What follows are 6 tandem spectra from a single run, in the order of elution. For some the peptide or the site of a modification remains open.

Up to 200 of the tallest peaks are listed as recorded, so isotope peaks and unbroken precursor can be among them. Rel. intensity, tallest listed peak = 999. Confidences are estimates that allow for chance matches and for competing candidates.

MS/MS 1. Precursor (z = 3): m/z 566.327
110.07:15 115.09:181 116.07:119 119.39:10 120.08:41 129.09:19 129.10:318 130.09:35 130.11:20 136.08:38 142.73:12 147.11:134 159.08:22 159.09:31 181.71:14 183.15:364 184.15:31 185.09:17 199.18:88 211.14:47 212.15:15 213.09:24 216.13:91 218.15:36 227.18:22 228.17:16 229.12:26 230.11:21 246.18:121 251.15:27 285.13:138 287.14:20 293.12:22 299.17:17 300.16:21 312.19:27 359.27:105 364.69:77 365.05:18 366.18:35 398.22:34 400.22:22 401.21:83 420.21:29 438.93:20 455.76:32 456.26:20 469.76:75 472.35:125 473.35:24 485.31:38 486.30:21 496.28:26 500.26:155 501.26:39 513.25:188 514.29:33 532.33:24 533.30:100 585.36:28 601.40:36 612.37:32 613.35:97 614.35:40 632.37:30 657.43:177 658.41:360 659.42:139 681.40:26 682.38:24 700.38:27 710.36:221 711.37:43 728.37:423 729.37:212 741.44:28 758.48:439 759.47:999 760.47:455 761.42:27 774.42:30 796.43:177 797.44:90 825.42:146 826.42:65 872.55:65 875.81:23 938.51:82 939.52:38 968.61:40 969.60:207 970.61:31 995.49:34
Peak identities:
147.11: y1
246.18: y2
359.27: y3
472.35: y4
601.40: y5
658.41: y6
759.47: y7
872.55: y8
969.60: y9
485.31: y9^2+
216.13: b2
500.26: b4
613.35: b5
728.37: b6
364.69: b6^2+
825.42: b7
938.51: b8
469.76: b8^2+
129.10: y1-18
130.09: y1-17
228.17: y2-18
741.44: y7-18
710.36: b6-18
700.38: a6
159.08: internal TG
183.15: internal PI-28
185.09: internal DP-28
199.18: internal II-28
211.14: internal PI
213.09: internal DP
227.18: internal II
229.12: internal ID
251.15: internal HI
285.13: internal FH
300.16: internal GQ[Deamidated]I
312.19: internal PIT
366.18: internal HID
398.22: internal FHI
401.21: internal ITGQ[Deamidated]
513.25: internal FHID
110.07: immonium H
120.08: immonium F
130.11: y1-18 iso1
184.15: internal PI-28 iso1
212.15: internal PI iso1
473.35: y4 iso1
501.26: b4 iso1
659.42: y6 iso1
711.37: b6-18 iso1
729.37: b6 iso1
760.47: y7 iso1
939.52: b8 iso1
970.61: y9 iso1
Match: SKFHIDPITGQ[Deamidated]IIVK
Match probability: 0.99
Modifications: deamidation on Q11 | Explained intensity: 74% | Cleavages seen: 12 of 14

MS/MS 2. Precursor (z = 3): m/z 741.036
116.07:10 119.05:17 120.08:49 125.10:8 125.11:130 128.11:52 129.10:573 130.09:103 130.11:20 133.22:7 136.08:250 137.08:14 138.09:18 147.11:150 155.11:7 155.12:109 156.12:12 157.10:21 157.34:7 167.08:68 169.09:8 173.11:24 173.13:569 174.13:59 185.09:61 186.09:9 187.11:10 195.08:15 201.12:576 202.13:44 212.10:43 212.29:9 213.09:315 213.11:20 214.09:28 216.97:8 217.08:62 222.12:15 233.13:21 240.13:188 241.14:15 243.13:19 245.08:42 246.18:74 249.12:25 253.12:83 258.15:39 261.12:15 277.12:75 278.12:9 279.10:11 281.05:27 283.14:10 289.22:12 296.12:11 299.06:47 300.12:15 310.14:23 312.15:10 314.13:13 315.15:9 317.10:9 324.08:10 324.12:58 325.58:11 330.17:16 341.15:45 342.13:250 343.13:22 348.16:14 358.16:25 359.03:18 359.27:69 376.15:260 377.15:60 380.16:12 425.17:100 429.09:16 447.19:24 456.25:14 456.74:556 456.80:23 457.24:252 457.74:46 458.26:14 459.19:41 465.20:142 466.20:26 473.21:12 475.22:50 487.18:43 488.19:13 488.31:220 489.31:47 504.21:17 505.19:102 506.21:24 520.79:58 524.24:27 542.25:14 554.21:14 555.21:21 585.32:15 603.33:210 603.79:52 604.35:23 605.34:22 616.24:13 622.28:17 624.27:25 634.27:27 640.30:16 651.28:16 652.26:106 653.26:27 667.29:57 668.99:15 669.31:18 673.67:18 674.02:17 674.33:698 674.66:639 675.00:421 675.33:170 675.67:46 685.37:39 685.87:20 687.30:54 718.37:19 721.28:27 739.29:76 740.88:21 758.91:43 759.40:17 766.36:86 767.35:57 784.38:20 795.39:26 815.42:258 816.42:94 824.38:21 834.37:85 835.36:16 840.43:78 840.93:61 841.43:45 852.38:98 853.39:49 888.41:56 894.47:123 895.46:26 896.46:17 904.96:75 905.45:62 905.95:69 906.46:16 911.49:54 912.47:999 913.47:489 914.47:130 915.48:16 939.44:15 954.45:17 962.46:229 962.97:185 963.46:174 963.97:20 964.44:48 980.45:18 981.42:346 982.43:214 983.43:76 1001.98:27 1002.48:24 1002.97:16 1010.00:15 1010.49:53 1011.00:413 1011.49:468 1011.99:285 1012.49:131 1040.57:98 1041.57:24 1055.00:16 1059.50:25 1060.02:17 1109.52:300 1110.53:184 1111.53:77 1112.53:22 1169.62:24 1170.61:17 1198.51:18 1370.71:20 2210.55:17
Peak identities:
147.11: y1
246.18: y2
359.27: y3
488.31: y4
603.33: y5
718.37: y6
815.42: y7
912.47: y8
456.74: y8^2+
1040.57: y9
520.79: y9^2+
1169.62: y10
685.37: y12^2+
758.91: y13^2+
840.43: y14^2+
904.96: y15^2+
962.46: y16^2+
1011.00: y17^2+
674.33: y17^3+
201.12: b2
542.25: b5
852.38: b7
129.10: y1-18
130.09: y1-17
585.32: y5-18
894.47: y8-18
1001.98: y17-18^2+
524.24: b5-18
687.30: b6-18
834.37: b7-18
173.13: a2
824.38: a7
157.10: internal SP-28
167.08: internal SP-18
185.09: internal SP
213.09: internal PN[Deamidated]
217.08: internal N[Deamidated]E-28
240.13: internal EK-18
243.13: internal LE
245.08: internal N[Deamidated]E
258.15: internal EK
300.12: internal SPN[Deamidated]
310.14: internal PPD
324.12: internal PN[Deamidated]E-18
342.13: internal PN[Deamidated]E
358.16: internal DEL
425.17: internal PPDD
458.26: internal SLEK
505.19: internal PN[Deamidated]EY
554.21: internal PPDDE
555.21: internal N[Deamidated]EYF
652.26: internal PN[Deamidated]EYF
667.29: internal PPDDEL
669.31: internal PDDELV
120.08: immonium F
136.08: immonium Y
130.11: y1-18 iso1
137.08: immonium Y iso1
174.13: a2 iso1
202.13: b2 iso1
214.09: internal PN[Deamidated] iso1
241.14: internal EK-18 iso1
343.13: internal PN[Deamidated]E iso1
457.24: y8^2+ iso1
457.74: y8^2+ iso2
489.31: y4 iso1
653.26: internal PN[Deamidated]EYF iso1
674.66: y17^3+ iso1
675.00: y17^3+ iso2
675.33: y17^3+ iso3
685.87: y12^2+ iso1
816.42: y7 iso1
835.36: b7-18 iso1
840.93: y14^2+ iso1
841.43: y14^2+ iso2
853.39: b7 iso1
895.46: y8-18 iso1
913.47: y8 iso1
914.47: y8 iso2
915.48: y8 iso3
962.97: y16^2+ iso1
963.46: y16^2+ iso2
963.97: y16^2+ iso3
1002.48: y17-18^2+ iso1
1011.49: y17^2+ iso1
1011.99: y17^2+ iso2
1012.49: y17^2+ iso3
1041.57: y9 iso1
Match: LSPN[Deamidated]EYFSLEKPPDDELVK
Match probability: 0.99
Modifications: deamidation on N4 | Explained intensity: 75% | Cleavages seen: 16 of 18

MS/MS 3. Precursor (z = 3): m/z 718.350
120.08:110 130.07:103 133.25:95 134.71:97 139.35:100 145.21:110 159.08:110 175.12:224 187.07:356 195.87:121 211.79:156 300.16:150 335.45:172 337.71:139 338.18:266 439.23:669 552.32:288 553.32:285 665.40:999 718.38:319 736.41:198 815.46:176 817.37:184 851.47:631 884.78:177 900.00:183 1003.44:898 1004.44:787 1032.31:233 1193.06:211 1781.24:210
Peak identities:
175.12: y1
338.18: y2
439.23: y3
552.32: y4
665.40: y5
851.47: y7
817.37: b8
1003.44: b10
159.08: internal AS
187.07: internal EG
120.08: immonium F
1004.44: b10 iso1
Match: FPLEGASDADIGEN[Deamidated]ALLTYR
Match probability: 0.90
Modifications: deamidation on N14 | Explained intensity: 63% | Cleavages seen: 8 of 19

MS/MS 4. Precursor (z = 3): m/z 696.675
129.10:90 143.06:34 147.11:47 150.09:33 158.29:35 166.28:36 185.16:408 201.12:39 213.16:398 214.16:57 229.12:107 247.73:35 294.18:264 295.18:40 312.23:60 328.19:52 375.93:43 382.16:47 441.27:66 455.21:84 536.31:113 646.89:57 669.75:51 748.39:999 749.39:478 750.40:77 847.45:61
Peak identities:
147.11: y1
294.18: y2
536.31: y4
748.39: y6
213.16: b2
312.23: b3
441.27: b4
129.10: y1-18
185.16: a2
201.12: internal VE-28
229.12: internal VE
328.19: internal VEV
455.21: internal PDLE
214.16: b2 iso1
295.18: y2 iso1
749.39: y6 iso1
Match: VIVEVEDNNDNVPDLEFK
Match probability: 0.90
Modifications: none | Explained intensity: 87% | Cleavages seen: 7 of 17

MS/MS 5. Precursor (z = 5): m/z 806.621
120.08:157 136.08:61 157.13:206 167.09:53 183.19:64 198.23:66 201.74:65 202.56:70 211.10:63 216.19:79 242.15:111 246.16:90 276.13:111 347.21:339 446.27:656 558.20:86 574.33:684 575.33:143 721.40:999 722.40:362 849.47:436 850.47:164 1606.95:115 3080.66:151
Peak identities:
246.16: y2
347.21: y3
446.27: y4
574.33: y5
721.40: y6
849.47: y7
157.13: a2
242.15: internal LQ
276.13: internal QF
120.08: immonium F
136.08: immonium Y
575.33: y5 iso1
722.40: y6 iso1
850.47: y7 iso1
Match: ALSSYVSVHAESGKVYALQPLDHEELELLQFQVTAR with an M+1 precursor
Match probability: 0.60
Other possibilities: none of these 0.40

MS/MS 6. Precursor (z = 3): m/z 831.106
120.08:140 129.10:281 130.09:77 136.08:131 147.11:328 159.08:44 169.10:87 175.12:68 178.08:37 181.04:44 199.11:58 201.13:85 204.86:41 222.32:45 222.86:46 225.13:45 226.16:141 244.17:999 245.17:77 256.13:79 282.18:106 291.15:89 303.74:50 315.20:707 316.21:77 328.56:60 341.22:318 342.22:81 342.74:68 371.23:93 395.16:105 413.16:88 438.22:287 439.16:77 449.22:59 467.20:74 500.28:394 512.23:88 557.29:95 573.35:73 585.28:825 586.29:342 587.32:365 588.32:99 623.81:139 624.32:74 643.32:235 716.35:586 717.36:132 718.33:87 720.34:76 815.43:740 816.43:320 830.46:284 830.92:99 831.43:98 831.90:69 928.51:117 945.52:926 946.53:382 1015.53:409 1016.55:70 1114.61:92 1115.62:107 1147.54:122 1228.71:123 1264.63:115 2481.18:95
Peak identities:
147.11: y1
244.17: y2
315.20: y3
500.28: y5
587.32: y6
716.35: y7
815.43: y8
928.51: y9
1114.61: y11
439.16: b4
720.34: b7
1264.63: b13
129.10: y1-18
130.09: y1-17
226.16: y2-18
1147.54: b12-18
623.81: b13-18^2+
169.10: internal PA
201.13: internal TV
282.18: internal PAL
245.17: y2 iso1
316.21: y3 iso1
588.32: y6 iso1
717.36: y7 iso1
816.43: y8 iso1
1115.62: y11 iso1
Match: DHGEPALTATATVLVSLVESGQAPK
Match probability: 0.99
Modifications: none | Explained intensity: 50% | Cleavages seen: 12 of 24

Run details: Sample: Homo sapiens. Proteins were subjected to digestion with trypsin. Ions fragmented via HCD.